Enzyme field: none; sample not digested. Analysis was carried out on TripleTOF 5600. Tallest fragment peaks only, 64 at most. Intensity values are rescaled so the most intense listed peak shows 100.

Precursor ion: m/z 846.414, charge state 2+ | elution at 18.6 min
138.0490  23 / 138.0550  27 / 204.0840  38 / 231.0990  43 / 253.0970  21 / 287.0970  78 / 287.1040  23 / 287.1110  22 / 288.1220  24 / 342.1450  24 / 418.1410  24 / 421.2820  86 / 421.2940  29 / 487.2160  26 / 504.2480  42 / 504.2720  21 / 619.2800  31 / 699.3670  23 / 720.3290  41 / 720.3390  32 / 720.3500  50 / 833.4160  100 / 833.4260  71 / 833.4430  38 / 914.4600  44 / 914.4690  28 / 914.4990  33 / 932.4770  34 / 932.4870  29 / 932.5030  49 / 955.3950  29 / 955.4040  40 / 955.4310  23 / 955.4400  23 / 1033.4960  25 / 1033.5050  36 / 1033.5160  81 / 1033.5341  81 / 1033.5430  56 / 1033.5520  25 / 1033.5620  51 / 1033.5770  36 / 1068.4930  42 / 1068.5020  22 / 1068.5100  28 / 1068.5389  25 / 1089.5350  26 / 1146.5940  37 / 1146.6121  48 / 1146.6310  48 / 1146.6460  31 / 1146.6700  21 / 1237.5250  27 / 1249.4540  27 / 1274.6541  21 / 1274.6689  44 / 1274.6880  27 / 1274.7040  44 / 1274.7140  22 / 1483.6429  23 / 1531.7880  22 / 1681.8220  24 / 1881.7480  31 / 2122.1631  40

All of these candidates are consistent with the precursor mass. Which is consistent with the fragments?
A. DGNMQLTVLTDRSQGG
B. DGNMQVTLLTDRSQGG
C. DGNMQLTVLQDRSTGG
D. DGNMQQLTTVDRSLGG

Option: A; peptide: DGNMQLTVLTDRSQGG. b and y ions matched in the spectrum: 10 for A, 8 for B, 8 for C and 4 for D.

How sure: 99%
Annotation: y5 at 504.2480, y6 +D at 619.2800, y7 +T at 720.3290, y8 +L at 833.4160, y9 +V at 932.4770, y10 +T at 1033.5341, y11 +L at 1146.6121, y12 +Q at 1274.6689, b3 +DGN at 287.0970, b4 +M at 418.1410, y5-NH3 at 487.2160, y9-H2O at 914.4690, b9-NH3 at 955.4400